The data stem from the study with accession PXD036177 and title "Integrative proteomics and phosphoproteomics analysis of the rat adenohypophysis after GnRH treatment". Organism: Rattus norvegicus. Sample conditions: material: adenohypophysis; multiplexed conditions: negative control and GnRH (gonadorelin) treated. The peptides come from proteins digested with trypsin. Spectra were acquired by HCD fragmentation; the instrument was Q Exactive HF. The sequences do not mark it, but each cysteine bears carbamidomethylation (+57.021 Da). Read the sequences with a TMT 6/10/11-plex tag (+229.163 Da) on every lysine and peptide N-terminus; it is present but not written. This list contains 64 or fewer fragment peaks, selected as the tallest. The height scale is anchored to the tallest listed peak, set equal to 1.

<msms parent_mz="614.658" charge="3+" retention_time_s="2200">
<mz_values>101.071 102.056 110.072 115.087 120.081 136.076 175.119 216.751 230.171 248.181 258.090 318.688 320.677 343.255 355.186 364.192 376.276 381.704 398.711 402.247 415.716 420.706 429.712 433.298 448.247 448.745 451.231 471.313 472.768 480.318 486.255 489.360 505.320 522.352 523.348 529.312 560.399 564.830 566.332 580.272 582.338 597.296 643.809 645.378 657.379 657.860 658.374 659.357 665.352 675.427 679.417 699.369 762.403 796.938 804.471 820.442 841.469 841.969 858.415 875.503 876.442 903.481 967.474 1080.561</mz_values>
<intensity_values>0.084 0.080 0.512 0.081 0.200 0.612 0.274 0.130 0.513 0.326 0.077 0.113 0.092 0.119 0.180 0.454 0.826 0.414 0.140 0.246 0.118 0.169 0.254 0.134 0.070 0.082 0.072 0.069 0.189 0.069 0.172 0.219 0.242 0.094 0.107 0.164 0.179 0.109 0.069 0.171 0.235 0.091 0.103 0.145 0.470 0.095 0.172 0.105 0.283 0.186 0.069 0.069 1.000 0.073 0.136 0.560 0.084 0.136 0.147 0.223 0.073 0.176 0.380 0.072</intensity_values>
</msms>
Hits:
  IQGEYM(ox)IPCEK (very strong, 99%)
Monoisotopic mass: 1840.9469 Da
Matched intensity: 44%
Source protein: Cathepsin D (Ctsd, P24268)
Protein positions: 316-326
Protein's organism: Rattus norvegicus
Stretches of unproven order: G3-E4
Peaks accounted for: 376.276 is y(1) | 505.320 is y(2) | 665.352 is y(3) | 762.403 is y(4) | 381.704 is y(4)^2 | 343.255 is b(1) | 471.313 is b(2) | 657.379 is b(4) | 820.442 is b(5) | 967.474 is b(6) | 1080.561 is b(7) | 903.481 is b(6)-CH4SO | 101.071 is imm(Q) | 102.056 is imm(E) | 136.076 is imm(Y) | 230.171 is intact tag